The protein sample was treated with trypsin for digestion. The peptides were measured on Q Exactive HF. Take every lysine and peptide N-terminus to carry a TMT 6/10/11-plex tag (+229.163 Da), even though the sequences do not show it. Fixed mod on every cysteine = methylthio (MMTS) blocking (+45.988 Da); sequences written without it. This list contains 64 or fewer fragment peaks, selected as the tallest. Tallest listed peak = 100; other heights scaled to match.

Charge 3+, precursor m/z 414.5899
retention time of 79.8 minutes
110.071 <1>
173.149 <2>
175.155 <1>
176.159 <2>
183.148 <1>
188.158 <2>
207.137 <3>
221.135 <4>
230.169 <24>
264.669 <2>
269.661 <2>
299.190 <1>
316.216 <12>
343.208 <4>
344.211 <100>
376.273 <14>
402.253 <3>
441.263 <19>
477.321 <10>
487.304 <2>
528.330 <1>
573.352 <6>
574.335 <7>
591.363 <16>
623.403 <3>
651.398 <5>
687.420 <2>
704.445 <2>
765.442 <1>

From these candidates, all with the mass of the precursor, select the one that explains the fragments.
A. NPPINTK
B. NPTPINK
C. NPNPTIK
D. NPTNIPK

(A)
Ion types: b and y; matched: 8 for A, 3 for B, 3 for C and 3 for D.

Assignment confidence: firm
Identified fragments: whole tag = 230.169, a1 = 316.216, b1 = 344.211, y1 = 376.273, b2 = 441.263, y2 = 477.321, y3-H2O = 573.352, y3-NH3 = 574.335, y3 = 591.363, a4 = 623.403, b4 = 651.398, y4-NH3 = 687.420, y4 = 704.445, b5 = 765.442